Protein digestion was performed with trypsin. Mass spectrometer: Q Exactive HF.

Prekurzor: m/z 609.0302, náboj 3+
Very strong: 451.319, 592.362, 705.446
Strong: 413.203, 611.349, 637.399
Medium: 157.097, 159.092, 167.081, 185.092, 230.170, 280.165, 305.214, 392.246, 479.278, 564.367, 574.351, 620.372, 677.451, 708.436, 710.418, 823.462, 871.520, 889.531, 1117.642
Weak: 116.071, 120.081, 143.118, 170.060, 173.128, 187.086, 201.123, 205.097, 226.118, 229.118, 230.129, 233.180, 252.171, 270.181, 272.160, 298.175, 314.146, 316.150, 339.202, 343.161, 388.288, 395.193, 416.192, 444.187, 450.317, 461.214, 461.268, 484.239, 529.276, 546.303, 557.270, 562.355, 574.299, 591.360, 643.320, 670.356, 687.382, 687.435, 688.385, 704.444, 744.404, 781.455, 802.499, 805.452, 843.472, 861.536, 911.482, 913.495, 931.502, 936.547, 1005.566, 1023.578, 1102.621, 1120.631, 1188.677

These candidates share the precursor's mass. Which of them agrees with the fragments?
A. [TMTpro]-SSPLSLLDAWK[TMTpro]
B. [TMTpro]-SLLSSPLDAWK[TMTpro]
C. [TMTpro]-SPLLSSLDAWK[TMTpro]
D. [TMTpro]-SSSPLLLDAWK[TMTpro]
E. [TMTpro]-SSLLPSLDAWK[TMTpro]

E
Compare the matched b and y ions: 10 for A, 11 for B, 11 for C, 10 for D and 15 for E.

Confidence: near certain
Peaks accounted for: 705.446 (b4), 592.362 (b3), 451.319 (y1), 637.399 (y2), 413.203 (PSLD internal), 159.092 (imm(W)), 823.462 (y4), 708.436 (y3), 479.278 (b2), 564.367 (a3), 185.092 (PS internal), 677.451 (a4), 871.520 (b6-H2O), 167.081 (PS-H2O internal), 620.372 (y2-NH3), 889.531 (b6), 157.097 (PS-CO internal), 280.165 (LPS-H2O internal), 574.351 (b3-H2O), 1117.642 (b8), 305.214 (intact tag), 392.246 (b1), 1120.631 (y7), 484.239 (PSLDA internal), 1188.677 (b9), 936.547 (y5), 461.268 (b2-H2O), 298.175 (LPS internal), 1023.578 (y6), 201.123 (SL internal), 173.128 (SL-CO internal), 229.118 (LD internal), 687.435 (b4-H2O), 316.150 (SLD internal), 802.499 (b5), 1102.621 (y7-H2O), 861.536 (a6), 805.452 (y4-H2O), 1005.566 (y6-H2O)